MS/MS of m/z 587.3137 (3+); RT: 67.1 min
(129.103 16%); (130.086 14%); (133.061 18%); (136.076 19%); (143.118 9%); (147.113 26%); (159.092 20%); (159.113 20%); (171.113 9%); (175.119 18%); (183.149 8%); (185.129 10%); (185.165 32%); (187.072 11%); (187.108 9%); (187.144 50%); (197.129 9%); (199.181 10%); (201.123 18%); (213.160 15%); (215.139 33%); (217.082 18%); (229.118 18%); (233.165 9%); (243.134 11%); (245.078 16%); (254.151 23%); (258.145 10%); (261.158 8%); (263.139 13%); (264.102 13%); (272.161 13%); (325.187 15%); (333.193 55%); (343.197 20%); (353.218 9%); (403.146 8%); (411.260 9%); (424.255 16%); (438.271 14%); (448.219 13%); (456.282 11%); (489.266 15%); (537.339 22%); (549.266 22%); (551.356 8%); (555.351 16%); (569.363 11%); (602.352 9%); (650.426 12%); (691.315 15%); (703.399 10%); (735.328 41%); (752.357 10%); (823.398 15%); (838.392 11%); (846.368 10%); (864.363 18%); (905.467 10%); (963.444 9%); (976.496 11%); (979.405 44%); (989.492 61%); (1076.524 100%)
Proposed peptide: VLGTLALIDEGETDWK - probable
Chemical formula: C79H126N18O27
Error: +8.7 ppm
Intensity explained: 38%
Cleavages seen: 9 of 15
Observed mass: 1758.919 Da
Order not shown by the fragments: V1-L2, G3-A6, G11-E12
Peak annotations:
(129.103 16%) = y1-H2O; (130.086 14%) = y1-NH3; (133.061 18%) = ?; (136.076 19%) = ?; (143.118 9%) = ?; (147.113 26%) = y1; (159.092 20%) = Imm-W; (159.113 20%) = ?; (171.113 9%) = ?; (175.119 18%) = ?; (183.149 8%) = ?; (185.129 10%) = ?; (185.165 32%) = a2; (187.072 11%) = ?; (187.108 9%) = ?; (187.144 50%) = ?; (197.129 9%) = ?; (199.181 10%) = ?; (201.123 18%) = ?; (213.160 15%) = b2; (215.139 33%) = ?; (217.082 18%) = ?; (229.118 18%) = ?; (233.165 9%) = ?; (243.134 11%) = ?; (245.078 16%) = ?; (254.151 23%) = LGT-H2O internal; (258.145 10%) = ?; (261.158 8%) = ?; (263.139 13%) = ?; (264.102 13%) = ?; (272.161 13%) = LGT internal; (325.187 15%) = ?; (333.193 55%) = y2; (343.197 20%) = GTLA internal; (353.218 9%) = b4-H2O; (403.146 8%) = GETD internal; (411.260 9%) = ?; (424.255 16%) = ?; (438.271 14%) = ?; (448.219 13%) = y3; (456.282 11%) = ?; (489.266 15%) = ?; (537.339 22%) = b6-H2O; (549.266 22%) = y4; (551.356 8%) = ?; (555.351 16%) = b6; (569.363 11%) = ?; (602.352 9%) = ?; (650.426 12%) = b7-H2O; (691.315 15%) = ?; (703.399 10%) = ?; (735.328 41%) = y6; (752.357 10%) = ?; (823.398 15%) = ?; (838.392 11%) = ?; (846.368 10%) = y7-H2O; (864.363 18%) = y7; (905.467 10%) = ?; (963.444 9%) = ?; (976.496 11%) = ?; (979.405 44%) = y8; (989.492 61%) = ?; (1076.524 100%) = ?

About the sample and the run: The proteins underwent trypsin digestion. Fragmentation | HCD.